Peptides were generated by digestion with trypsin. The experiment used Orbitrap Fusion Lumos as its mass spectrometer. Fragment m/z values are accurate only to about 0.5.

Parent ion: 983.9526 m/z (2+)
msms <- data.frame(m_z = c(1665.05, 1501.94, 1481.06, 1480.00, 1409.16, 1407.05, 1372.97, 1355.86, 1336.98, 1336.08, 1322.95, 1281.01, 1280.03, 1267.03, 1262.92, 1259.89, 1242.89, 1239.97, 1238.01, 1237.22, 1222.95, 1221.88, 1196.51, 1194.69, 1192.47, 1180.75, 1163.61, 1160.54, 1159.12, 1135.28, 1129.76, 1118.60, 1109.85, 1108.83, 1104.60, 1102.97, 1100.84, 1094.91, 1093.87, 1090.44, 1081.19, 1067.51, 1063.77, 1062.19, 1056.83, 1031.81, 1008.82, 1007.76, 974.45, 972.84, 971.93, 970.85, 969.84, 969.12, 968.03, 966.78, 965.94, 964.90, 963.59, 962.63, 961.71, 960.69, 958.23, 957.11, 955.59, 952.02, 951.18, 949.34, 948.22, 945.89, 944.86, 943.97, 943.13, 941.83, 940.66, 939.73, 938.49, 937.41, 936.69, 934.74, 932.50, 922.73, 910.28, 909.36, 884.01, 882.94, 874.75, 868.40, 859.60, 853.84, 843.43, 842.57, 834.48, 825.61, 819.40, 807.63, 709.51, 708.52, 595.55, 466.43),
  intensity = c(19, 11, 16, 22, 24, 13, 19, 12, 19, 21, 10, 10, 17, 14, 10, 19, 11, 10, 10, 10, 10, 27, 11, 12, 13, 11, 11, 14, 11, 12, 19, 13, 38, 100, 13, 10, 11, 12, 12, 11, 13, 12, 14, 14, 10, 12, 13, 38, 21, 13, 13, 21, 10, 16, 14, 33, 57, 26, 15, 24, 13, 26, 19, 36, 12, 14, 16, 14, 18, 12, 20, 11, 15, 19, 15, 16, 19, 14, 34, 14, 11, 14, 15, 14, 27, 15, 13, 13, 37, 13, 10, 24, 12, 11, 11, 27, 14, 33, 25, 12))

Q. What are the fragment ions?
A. y4 (466.43), y5 (595.55), y6 (708.52), y6+i (709.51), y7 (807.63), b8-NH3 (842.57), b8-NH3+i (843.43), b8 (859.60), y8 (936.69), b9 (960.69), b9+i (961.71), y9 (1007.76), y9+i (1008.82), y10 (1108.83), y10+i (1109.85), y11 (1221.88), y11+i (1222.95), b13-NH3 (1355.86), y13 (1407.05), b14 (1501.94), b15 (1665.05)

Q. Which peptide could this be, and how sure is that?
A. DSNEDANITAEVLEYGAR (prob. 99%)

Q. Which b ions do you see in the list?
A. b8, b9, b14 and b15.

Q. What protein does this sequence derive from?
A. Uncharacterized protein (SELMODRAFT_442712, D8RVH9), residues 266 to 283.